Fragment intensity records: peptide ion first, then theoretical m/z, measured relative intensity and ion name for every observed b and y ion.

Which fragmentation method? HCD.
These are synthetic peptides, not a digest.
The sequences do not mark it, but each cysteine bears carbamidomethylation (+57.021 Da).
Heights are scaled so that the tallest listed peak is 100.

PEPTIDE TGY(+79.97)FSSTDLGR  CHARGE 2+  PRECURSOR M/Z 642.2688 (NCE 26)
159.08	20	b2
175.12	6	y1
232.14	24	y2
345.22	24	y3
402.11	100	b3
460.25	17	y4
549.17	33	b4
561.30	26	y5
563.23	5	y9^2
591.74	21	y10^2
636.21	11	b5
648.33	54	y6
723.24	2	b6
735.36	99	y7
882.43	95	y8
939.31	9	b8
1052.40	4	b9
1125.46	32	y9
1182.48	8	y10

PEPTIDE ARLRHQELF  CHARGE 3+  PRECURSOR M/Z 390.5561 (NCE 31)
166.09	34	y1
228.15	2	b2
249.17	3	b4^2
279.17	1	y2
317.70	23	b5^2
381.73	28	b6^2
446.25	100	b7^2
497.33	6	b4
502.79	5	b8^2

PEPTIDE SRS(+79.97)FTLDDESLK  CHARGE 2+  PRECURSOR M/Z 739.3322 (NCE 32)
147.11	100	y1
244.14	26	b2
260.20	50	y2
347.23	60	y3
411.14	17	b3
444.19	3	b7^2
476.27	59	y4
501.70	8	b8^2
566.22	4	b9^2
591.30	45	y5
609.74	5	b10^2
659.25	7	b5
706.33	23	y6
772.34	12	b6
819.41	15	y7
887.37	38	b7
920.46	18	y8
1002.39	47	b8
1067.53	22	y9
1131.44	22	b9
1218.47	15	b10
1331.55	9	b11